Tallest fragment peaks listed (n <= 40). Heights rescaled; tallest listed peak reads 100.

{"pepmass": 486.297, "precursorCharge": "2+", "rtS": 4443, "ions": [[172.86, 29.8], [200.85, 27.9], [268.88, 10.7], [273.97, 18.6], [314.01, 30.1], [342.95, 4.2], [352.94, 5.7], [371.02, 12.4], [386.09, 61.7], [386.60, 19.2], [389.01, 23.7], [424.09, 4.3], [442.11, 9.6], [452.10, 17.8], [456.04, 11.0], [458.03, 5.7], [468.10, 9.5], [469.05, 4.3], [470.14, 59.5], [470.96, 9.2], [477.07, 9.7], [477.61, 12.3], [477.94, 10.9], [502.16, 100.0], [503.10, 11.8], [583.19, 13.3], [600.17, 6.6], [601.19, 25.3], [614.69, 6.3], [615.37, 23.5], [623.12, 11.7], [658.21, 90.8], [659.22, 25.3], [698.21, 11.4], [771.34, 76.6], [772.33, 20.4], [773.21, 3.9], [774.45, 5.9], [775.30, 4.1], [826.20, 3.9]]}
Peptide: SLLGVIDVR
Confidence: 99%
Share of listed intensity explained: 81% | Backbone bonds with an ion: 6 of 8 | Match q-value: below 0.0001 | Observed mass: 970.579 Da | Order not shown by the fragments: S1-L2, V8-R9
Annotated peaks:
mz,ion
273.97,y2+
389.01,y3+
502.16,y4+
601.19,y5+
658.21,y6+
771.34,y7+
386.09,y7++
200.85,b2+
314.01,b3+
371.02,b4+
470.14,b5+
583.19,b6+
698.21,b7+
352.94,b4-H2O+
452.10,b5-H2O+
172.86,a2+
442.11,a5+
477.07,p-H2O++
470.96,b5+ iso1
503.10,y4+ iso1
659.22,y6+ iso1
772.33,y7+ iso1

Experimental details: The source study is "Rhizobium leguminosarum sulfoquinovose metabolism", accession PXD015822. The biological material was derived from Rhizobium cf. leguminosarum. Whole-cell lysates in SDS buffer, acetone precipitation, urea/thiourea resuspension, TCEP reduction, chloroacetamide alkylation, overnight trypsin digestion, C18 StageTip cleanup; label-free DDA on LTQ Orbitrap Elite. Sample details: material: whole cell lysate; treatment: sulfoquinovose. The peptides result from digestion with trypsin. Instrument: LTQ Orbitrap Elite (fragmentation by CID). Fragments were measured at unit resolution, so match them within 0.5 m/z.